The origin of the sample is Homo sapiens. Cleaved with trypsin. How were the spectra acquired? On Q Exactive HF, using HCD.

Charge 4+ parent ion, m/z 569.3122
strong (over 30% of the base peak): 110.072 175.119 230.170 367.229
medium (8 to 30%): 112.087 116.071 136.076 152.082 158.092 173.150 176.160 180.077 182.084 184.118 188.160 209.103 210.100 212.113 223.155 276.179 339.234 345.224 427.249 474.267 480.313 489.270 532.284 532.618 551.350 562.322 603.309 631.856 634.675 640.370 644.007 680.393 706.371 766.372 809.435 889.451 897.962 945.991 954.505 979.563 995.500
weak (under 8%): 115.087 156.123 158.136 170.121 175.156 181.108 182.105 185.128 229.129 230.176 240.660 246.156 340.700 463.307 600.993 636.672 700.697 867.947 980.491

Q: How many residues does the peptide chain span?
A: The peptide is 15 residues long.

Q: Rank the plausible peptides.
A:
- (tmt)-HIAEEADRK(tmt)YEEVAR: near certain, 99%

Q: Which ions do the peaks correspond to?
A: imm H 110.072, imm R-NH3 112.087, imm Y 136.076, y1-NH3 158.092, y1 175.119, b1 2+ 184.118, int IA 185.128, y2-NH3 229.129, intact tag 230.170, b2 2+ 240.660, y2 246.156, b3 2+ 276.179, a1 339.234, b4 2+ 340.700, y3 345.224, b1 367.229, y8 3+ 427.249, y4 474.267, b2 480.313, y10 3+ 489.270, y11 3+ 532.284, y11 3+ iso1 532.618, b3 551.350, y7 2+ 562.322, b11 3+ 600.993, y5 603.309, y8-NH3 2+ 631.856, y14 3+ 636.672, y8 2+ 640.370, b12 3+ 644.007, b4 680.393, y6 766.372, b5 809.435, y13-NH3 2+ 889.451, y13 2+ 897.962, y14-NH3 2+ 945.991, y14 2+ 954.505, b7 995.500

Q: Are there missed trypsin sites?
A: Yes: after R8 and K9 (2 in all).

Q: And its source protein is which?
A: Tropomyosin alpha-3 chain (TPM3, P06753), residues 154 to 168 (not unique: other genes encoding it, 1).